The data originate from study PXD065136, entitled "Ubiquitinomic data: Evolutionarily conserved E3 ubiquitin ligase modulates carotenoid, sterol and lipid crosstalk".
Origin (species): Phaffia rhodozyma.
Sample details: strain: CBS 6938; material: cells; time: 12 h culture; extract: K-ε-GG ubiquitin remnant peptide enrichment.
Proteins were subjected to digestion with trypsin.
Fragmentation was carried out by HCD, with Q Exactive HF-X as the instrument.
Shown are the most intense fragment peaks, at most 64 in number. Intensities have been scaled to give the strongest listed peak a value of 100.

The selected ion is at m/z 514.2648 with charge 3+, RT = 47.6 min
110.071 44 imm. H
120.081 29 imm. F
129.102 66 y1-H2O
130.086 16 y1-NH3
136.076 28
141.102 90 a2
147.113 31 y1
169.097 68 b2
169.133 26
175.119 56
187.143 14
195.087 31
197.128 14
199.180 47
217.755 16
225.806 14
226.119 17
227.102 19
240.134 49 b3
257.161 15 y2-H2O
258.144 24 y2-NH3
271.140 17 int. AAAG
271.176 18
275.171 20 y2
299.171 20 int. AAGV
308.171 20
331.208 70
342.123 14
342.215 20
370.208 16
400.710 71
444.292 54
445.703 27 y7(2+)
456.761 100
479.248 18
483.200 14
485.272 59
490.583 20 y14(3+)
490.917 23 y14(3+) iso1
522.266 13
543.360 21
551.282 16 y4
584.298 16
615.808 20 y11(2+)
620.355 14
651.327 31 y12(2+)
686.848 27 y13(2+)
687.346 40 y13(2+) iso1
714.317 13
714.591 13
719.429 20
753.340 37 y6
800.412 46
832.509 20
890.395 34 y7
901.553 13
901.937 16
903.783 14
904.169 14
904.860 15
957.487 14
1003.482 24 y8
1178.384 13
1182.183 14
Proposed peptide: APAAAGVIHSDFEQK
Reliability: 0.99
PTMs: none; Calculated mass: 1539.7682 Da; Cleavages seen: 10 of 14; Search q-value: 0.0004; Protein match: Obg-like ATPase 1 (A0A0F7SGJ1); Residues: 339-353; Protein's organism: Phaffia rhodozyma; Residues whose order the peaks leave open: A5-V7, S10-D11, F12-E13